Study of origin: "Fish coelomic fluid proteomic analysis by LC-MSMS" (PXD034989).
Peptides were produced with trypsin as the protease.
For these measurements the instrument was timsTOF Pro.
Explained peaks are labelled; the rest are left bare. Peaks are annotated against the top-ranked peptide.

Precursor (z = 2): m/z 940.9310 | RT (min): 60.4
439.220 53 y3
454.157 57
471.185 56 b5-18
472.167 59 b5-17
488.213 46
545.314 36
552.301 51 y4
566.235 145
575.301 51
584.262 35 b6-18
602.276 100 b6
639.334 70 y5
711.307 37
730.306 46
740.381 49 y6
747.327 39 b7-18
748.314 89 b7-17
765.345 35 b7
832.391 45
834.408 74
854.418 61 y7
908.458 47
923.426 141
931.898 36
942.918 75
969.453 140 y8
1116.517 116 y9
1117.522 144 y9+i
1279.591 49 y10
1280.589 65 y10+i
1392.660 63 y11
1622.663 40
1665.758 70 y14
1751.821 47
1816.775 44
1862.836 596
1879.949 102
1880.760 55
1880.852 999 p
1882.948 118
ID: QSEGSLYFDNTSLYEK (0.99)
PTMs: none; Calculated mass: 1879.8476 Da; Share of listed intensity explained: 56%; Cleavages seen: 10 of 15; Residues whose order the peaks leave open: Q1-S2, E3-S5, Y14-K16